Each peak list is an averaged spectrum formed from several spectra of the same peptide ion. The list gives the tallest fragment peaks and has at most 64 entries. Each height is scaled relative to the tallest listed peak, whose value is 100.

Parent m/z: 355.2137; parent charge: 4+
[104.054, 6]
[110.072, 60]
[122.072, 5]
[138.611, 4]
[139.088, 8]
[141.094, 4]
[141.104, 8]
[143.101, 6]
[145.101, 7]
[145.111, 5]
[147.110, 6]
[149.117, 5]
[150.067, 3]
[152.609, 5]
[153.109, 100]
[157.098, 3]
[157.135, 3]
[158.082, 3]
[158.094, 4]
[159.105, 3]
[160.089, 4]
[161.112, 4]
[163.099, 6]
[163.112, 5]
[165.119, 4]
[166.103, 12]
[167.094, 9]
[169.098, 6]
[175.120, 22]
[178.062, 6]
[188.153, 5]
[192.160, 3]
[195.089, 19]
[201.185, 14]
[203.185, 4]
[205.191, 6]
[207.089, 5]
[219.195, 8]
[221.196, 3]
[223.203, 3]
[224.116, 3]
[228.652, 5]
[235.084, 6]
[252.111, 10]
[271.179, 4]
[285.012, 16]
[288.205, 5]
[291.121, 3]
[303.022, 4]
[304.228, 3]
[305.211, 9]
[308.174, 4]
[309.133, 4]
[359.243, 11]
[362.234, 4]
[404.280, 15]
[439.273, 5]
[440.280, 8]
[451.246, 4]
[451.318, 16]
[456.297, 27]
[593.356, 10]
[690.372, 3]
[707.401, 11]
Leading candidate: [+304.2054]-VLGHNHPAIR
Assignment confidence: 0.99
Calculated mass: 1416.8257 Da
Intensity explained: 35%
Taxon: Escherichia coli
Order not shown by the fragments: G3-H4
Marked peaks:
175.120 → y1
288.205 → y2
359.243 → y3
456.297 → y4
228.652 → y4^2+
593.356 → y5
707.401 → y6
451.246 → y8^2+
404.280 → b1
158.094 → y1-NH3
271.179 → y2-NH3
439.273 → y4-NH3
690.372 → y6-NH3
308.174 → int LGH
309.133 → int GHN
110.072 → immonium H
305.211 → tag ion

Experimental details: Sample source (organism): Escherichia coli. MS/MS fragmentation: HCD.